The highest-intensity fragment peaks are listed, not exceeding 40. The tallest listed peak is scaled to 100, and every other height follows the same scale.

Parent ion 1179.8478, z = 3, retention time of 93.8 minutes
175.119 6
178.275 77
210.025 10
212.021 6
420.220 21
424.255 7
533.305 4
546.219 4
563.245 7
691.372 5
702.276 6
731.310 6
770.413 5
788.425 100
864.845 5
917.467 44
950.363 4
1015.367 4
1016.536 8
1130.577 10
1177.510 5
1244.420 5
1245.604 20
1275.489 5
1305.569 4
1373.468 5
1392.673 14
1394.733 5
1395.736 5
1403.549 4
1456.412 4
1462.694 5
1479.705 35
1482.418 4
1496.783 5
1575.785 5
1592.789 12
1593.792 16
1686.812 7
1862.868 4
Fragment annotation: 175.119 y1; 420.220 y4; 533.305 y5; 691.372 y7; 788.425 y8; 917.467 y9; 1016.536 y10; 1130.577 y11; 1245.604 y12; 1392.673 y13; 1479.705 y14; 1592.789 y15; 424.255 b4; 1244.420 b11; 1373.468 b12; 770.413 y8-H2O; 731.310 b7-H3PO4; 1275.489 b12-H3PO4; 1403.549 b13-H3PO4; 1593.792 y15 M+1
Candidate peptides:
* LPNVS[Phospho]S[Phospho]AGQDDEQQQSVISFDNVEPGTISTGR isolated at M+2, 98%
Mods: phosphorylation on S5 and phosphorylation on S6 | Formula: C140H225N41O62P2 | Theoretical neutral mass: 3534.5189 Da | Share of listed intensity explained: 65% | Bonds covered: 15 of 31 | Source protein: DNA replication licensing factor MCM3 (MCM3, P24279) | Location: 871-902 | Precursor neutral mass: 3536.522 Da (M+2 peak)

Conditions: Organism of origin: Saccharomyces cerevisiae. Conditions of this sample: run type: fraction series; material: purified MCM2-7 double hexamer-Sld3/Sld7 protein complex; treatment: BS3 crosslinking; dose: 5 mM BS3; extract: tryptic peptides, size exclusion enriched crosslinked peptides; fraction: SEC fraction 7. Peptides were generated by digestion with trypsin. The instrument in this experiment was Orbitrap Fusion Lumos.